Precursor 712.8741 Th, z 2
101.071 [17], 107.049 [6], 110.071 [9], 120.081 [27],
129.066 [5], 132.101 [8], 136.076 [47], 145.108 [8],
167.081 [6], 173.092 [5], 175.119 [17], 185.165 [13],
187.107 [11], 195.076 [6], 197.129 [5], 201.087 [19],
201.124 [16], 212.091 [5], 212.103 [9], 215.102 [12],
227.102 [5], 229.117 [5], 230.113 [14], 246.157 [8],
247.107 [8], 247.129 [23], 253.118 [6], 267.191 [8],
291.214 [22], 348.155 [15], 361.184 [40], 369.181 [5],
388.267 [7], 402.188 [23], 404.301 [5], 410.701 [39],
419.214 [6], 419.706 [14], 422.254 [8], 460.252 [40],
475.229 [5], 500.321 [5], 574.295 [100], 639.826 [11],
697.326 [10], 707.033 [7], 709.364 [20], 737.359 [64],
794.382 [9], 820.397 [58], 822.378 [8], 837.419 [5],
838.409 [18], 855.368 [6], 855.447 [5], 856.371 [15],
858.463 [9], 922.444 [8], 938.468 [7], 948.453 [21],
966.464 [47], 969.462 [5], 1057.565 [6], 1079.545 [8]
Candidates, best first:
#1 [+144.1021]-TDVNYTQLVDL: 99%
Mods: an iTRAQ 4-plex tag on the N-terminus
Formula: C60[13C]3H101N14[15N]O22
Calculated monoisotopic mass: 1423.7317 Da
Precursor mass error: +1.4 ppm
Matched intensity: 58%
Bonds covered: 10 of 10
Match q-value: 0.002
Observed mass: 1423.734 Da
Peptide ends: one end was not made by the enzyme
Residues the ladder does not order: none
Interpreted peaks: 574.295 is b4 | 737.359 is b5 | 820.397 is b6-18 | 966.464 is b7 | 136.076 is immonium Y | 361.184 is b2 | 460.252 is b3 | 247.129 is y2 | 948.453 is b7-18 | 709.364 is a5 | 838.409 is b6 | 101.071 is immonium Q | 230.113 is internal TQ | 215.102 is internal DV | 187.107 is internal DV-28 | 212.103 is internal TQ-18 | 132.101 is y1 | 246.157 is b1 | 145.108 is whole tag | 1079.545 is b8 | 938.468 is a7 | 229.117 is y2-18

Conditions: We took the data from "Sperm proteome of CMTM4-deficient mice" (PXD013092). Source species: Mus musculus. Sample conditions: material: sperm; itraq mix: Cmtm4 knockout and wild type. The sample was digested using trypsin. The experiment used Q Exactive as its mass spectrometer.